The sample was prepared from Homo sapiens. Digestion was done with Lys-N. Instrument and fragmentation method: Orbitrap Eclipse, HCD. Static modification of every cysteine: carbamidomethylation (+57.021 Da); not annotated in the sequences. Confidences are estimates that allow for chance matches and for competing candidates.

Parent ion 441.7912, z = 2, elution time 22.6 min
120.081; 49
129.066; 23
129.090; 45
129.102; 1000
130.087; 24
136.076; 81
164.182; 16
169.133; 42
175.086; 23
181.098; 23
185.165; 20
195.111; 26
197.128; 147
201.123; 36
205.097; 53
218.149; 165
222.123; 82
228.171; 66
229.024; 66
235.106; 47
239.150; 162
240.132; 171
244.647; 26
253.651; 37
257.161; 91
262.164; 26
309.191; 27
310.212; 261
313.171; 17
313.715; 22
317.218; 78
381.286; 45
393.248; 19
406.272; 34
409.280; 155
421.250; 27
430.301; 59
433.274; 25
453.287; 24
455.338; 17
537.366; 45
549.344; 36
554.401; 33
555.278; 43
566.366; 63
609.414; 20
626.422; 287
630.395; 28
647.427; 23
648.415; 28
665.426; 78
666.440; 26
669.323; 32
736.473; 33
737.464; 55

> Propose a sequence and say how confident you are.
KQPVIVKA
Assignment confidence: near certain, 99%

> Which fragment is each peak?
201.123	y2-NH3+
218.149	y2+
239.150	b2-H2O+
240.132	b2-NH3+
257.161	b2+
310.212	PVI internal
313.715	y6++
317.218	y3+
409.280	PVIV internal
430.301	y4+
433.274	precursor-NH3++
453.287	b4+
549.344	b5-NH3+
566.366	b5+
626.422	y6+
647.427	b6-H2O+
648.415	b6-NH3+
665.426	b6+
737.464	y7-NH3+